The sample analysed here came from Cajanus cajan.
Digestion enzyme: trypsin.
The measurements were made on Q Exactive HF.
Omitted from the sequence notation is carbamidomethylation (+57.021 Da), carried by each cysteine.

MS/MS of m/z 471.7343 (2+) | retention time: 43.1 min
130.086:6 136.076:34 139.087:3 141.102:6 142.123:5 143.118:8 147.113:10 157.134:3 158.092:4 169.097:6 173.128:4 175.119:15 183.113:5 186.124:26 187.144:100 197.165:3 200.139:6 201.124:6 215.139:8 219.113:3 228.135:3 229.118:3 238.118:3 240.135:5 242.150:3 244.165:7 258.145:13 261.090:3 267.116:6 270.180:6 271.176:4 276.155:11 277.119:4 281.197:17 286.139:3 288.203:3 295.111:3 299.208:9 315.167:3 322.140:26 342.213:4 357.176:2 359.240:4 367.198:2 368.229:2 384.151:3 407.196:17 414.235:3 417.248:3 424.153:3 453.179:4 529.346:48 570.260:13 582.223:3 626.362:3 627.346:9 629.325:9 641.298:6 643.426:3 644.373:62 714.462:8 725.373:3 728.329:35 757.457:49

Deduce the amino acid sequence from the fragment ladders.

The precursor has m/z 471.7343 and charge 2+, which gives a neutral mass of 941.454 Da.

y ions, from the C-terminus, starting at water plus a proton (19.018):
y1 147.113: +128.095 = K
y2 276.155: +129.042 = E
y3 407.196: +131.041 = M
y4 570.260: +163.064 = Y
y5 641.298: +71.038 = A
y6 728.329: +87.031 = S
From the last y ion up to MH+: 214.13 = a gap consistent with L/I + T

These singly charged ions give only part of the sequence: [gap 214.13]SAYMEK.

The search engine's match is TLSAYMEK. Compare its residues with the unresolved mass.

Gap 214.13 -> TL (214.132)
The whole peptide comes to 941.453 Da, against 941.454 measured.

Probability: 99%
Peak annotations:
- y1-NH3, 130.09
- immonium Y, 136.08
- y1, 147.11
- a2, 187.14
- b2, 215.14
- y2-H2O, 258.15
- y2, 276.16
- y4-NH3++, 277.12
- int(SAY), 322.14
- y3, 407.20
- int(YME), 424.15
- int(SAYM), 453.18
- y4, 570.26
- y5, 641.30
- y6, 728.33